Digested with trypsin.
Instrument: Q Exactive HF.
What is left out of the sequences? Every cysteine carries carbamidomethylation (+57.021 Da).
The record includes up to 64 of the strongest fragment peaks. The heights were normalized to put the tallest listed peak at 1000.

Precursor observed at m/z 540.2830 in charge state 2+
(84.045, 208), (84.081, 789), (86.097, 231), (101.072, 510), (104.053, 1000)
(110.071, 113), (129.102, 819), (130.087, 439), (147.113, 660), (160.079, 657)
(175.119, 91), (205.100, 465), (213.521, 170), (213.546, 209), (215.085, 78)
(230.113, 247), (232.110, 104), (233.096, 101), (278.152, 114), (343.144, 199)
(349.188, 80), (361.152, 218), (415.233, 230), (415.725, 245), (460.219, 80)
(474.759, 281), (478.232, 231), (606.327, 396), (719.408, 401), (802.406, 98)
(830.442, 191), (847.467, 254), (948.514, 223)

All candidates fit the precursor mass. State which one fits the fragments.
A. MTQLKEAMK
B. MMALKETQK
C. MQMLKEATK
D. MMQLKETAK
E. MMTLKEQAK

The answer is A.

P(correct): 0.99
Peak labels: 84.045 [imm E-H2O] | 84.081 [imm K-NH3] | 86.097 [imm L/I] | 101.072 [imm Q] | 104.053 [imm M] | 129.102 [y1-H2O] | 130.087 [y1-NH3] | 147.113 [y1] | 205.100 [a2] | 215.085 [b2-H2O] | 230.113 [int TQ] | 233.096 [b2] | 278.152 [y2] | 343.144 [b3-H2O] | 349.188 [y3] | 361.152 [b3] | 415.233 [y7-H2O²⁺] | 415.725 [y7-NH3²⁺] | 460.219 [y4-H2O] | 474.759 [y8²⁺] | 478.232 [y4] | 606.327 [y5] | 719.408 [y6] | 802.406 [b7] | 830.442 [y7-NH3] | 847.467 [y7] | 948.514 [y8]